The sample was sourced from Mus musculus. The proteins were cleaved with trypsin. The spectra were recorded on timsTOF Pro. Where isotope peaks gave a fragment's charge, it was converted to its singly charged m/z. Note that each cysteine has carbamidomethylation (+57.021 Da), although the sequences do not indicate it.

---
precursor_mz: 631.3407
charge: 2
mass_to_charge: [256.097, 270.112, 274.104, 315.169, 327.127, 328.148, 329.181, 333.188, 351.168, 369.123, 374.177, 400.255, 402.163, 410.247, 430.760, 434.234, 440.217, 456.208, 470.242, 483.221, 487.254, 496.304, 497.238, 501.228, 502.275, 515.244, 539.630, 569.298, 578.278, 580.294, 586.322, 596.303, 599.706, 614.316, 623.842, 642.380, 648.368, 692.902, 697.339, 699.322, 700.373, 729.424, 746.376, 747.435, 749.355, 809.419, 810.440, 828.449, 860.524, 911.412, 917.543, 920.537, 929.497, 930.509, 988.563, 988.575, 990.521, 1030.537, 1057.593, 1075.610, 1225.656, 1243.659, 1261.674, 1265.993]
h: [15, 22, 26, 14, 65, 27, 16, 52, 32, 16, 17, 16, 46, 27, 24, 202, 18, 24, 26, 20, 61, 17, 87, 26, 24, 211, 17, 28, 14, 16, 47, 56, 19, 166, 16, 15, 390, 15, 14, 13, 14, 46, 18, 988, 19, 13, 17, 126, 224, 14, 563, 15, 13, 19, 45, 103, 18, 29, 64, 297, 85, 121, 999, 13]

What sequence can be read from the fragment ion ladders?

With a charge of 2+, the precursor at m/z 631.3407 amounts to 1260.667 Da as a neutral molecule.

Beginning at water plus a proton (19.018), read the y ions from the C-terminus:
y? 333.188: +314.170 = a gap, perhaps K + W
y? 434.234: +101.046 = T
y? 648.368: +214.134 = a gap, perhaps L/I + T
y? 747.435: +99.067 = V
y? 860.524: +113.089 = L/I
y? 917.543: +57.019 = G
y? 988.575: +71.032 = A
y? 1075.610: +87.035 = S
Spacing between the final y ion and MH+: 186.06 = a gap, perhaps W, or A + D, or E + G

b series from the N-terminal end, starting value H+ (1.007):
b? 274.104: +273.097 = a gap, perhaps C(+57.02) + L/I, or S + W
b? 402.163: +128.059 = a gap, perhaps Q, or A + G
b? 515.244: +113.081 = L/I
b? 614.316: +99.072 = V
b? 828.449: +214.133 = a gap, perhaps L/I + T
b? 929.497: +101.048 = T
b? 1030.537: +101.040 = T
Subtracting water and the last b ion from MH+: 213.13 = a gap, perhaps G + R, or N + V

Result: <186.06>SAGLV<214.133>TT<213.13>, incomplete where a mass is shown. Each L may be isoleucine.

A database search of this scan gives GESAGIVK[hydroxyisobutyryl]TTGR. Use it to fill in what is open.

186.06 Da is GE, whose residues add up to 186.064.
214.133 Da is K[hydroxyisobutyryl], whose residues add up to 214.132.
213.13 Da is GR, whose residues add up to 213.123.
Total: 1260.667 Da calculated, 1260.667 Da from the precursor.

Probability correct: 0.90
Fragment matches: 256.097 b3-H2O | 274.104 b3 | 327.127 b4-H2O | 329.181 internal-SAGI | 333.188 y3 | 402.163 b5 | 430.760 y7(2+) | 434.234 y4 | 487.254 a6 | 497.238 b6-H2O | 515.244 b6 | 586.322 a7 | 596.303 b7-H2O | 614.316 b7 | 648.368 y5 | 729.424 y6-H2O | 747.435 y6 | 810.440 b8-H2O | 828.449 b8 | 860.524 y7 | 917.543 y8 | 929.497 b9 | 988.575 y9 | 1030.537 b10 | 1057.593 y10-H2O | 1075.610 y10 | 1261.674 precursor